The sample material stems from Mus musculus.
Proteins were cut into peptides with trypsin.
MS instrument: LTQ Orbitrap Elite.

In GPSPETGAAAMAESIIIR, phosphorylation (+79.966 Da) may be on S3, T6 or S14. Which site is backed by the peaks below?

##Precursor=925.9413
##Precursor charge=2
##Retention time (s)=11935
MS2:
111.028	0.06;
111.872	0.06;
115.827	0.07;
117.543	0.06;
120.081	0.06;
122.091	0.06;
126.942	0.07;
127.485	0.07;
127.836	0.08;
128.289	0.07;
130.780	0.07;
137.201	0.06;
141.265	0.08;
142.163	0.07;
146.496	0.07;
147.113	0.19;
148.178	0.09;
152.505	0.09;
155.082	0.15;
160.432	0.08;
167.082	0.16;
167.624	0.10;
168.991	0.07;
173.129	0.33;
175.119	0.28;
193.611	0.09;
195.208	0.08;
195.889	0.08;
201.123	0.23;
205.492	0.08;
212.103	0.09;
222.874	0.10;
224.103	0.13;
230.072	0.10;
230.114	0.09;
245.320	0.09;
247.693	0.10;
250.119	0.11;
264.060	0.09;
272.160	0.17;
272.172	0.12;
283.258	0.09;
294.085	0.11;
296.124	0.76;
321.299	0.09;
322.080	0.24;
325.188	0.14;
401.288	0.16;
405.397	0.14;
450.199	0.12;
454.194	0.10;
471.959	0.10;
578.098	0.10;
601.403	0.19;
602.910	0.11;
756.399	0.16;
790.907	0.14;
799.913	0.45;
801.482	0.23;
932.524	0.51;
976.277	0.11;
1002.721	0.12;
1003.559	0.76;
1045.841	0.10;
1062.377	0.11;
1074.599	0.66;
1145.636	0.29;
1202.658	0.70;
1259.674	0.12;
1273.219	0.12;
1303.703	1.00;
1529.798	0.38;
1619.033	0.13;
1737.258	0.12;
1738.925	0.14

The modification must be on S3, not on T6, to fit b3 at 322.080, y13 at 1303.703 and y15 at 1529.798. Evidence: y9 at 1003.559, y12 at 1202.658 and y13 at 1303.703. Fits S3. Does not fit S14. Site = S3; peptide = GPS(+79.97)PETGAAAMAESIIIR.

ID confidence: 99%
Matched peaks: b2 = 155.082, int SI-CO = 173.129, y1 = 175.119, int SI = 201.123, int TGA-H2O = 212.103, b3-H3PO4 = 224.103, int TGA = 230.114, a3 = 294.085, b3 = 322.080, y3 = 401.288, b5-H3PO4 = 450.199, y5 = 601.403, y15-H2O++ = 756.399, y16-H3PO4++ = 799.913, y7 = 801.482, y8 = 932.524, y9 = 1003.559, y10 = 1074.599, y11 = 1145.636, y12 = 1202.658, y13 = 1303.703, y15 = 1529.798